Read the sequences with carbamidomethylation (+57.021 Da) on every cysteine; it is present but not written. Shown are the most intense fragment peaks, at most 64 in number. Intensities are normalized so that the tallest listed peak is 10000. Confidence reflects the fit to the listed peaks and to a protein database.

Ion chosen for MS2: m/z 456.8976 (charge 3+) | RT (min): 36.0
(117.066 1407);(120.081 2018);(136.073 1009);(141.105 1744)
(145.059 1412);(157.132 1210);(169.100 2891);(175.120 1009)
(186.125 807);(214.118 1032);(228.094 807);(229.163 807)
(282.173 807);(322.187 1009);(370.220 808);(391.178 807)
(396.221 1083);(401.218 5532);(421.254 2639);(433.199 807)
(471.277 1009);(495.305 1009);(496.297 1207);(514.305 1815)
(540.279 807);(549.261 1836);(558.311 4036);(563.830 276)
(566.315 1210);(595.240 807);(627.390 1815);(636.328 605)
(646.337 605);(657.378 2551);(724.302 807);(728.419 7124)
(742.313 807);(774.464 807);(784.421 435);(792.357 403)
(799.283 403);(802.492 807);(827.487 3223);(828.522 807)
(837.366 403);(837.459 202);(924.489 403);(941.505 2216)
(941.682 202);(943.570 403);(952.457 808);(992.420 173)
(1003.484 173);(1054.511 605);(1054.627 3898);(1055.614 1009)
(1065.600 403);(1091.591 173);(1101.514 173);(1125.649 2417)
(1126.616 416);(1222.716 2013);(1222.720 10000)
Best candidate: DTGTYGFLLPER
Conf.: highly likely
Mods: none
Molecular formula: C62H93N15O20
Calculated monoisotopic mass: 1367.6721 Da
Mass error: -0.8 ppm
Cleavages seen: 5 of 11
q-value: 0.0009
Measured neutral mass: 1367.671 Da
Explained peaks:
120.081	immonium F
175.120	y1
401.218	y3
496.297	y4-H2O
514.305	y4
595.240	b6
627.390	y5
724.302	b7-H2O
742.313	b7
774.464	y6

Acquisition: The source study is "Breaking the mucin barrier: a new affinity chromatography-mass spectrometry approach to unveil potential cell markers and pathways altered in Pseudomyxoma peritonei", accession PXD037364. The study's record names Homo sapiens and Trypanosoma cruzi cruzi. Cleaved with trypsin. The spectra were recorded on TripleTOF 6600.